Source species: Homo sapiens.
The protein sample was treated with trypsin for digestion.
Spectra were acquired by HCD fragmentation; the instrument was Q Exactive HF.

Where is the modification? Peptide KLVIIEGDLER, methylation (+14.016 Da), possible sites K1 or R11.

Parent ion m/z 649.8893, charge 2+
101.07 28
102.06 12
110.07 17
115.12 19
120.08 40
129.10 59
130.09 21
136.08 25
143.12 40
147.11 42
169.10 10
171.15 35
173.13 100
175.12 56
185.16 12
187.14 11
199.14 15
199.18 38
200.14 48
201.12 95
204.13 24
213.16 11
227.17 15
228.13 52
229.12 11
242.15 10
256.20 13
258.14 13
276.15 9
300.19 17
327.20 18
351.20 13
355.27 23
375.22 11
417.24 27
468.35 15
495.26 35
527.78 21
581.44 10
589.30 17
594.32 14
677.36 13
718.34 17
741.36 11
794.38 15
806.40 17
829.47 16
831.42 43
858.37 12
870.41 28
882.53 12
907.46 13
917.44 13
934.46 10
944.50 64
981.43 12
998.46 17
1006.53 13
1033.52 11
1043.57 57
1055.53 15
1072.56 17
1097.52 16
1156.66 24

Agreement with y1 at 175.12, y8 at 944.50 and y9 at 1043.57 is found for K1 but not for R11. Site assignment: K1 (K[Methyl]LVIIEGDLER).

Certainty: 0.90
What each peak is: imm. E at 102.06, a1 at 115.12, y1 at 175.12, b2 at 256.20, b3 at 355.27, y3 at 417.24, b4 at 468.35, b5 at 581.44, y5 at 589.30, y6 at 718.34, y7 at 831.42, b8 at 882.53, y8 at 944.50, y9 at 1043.57, y10 at 1156.66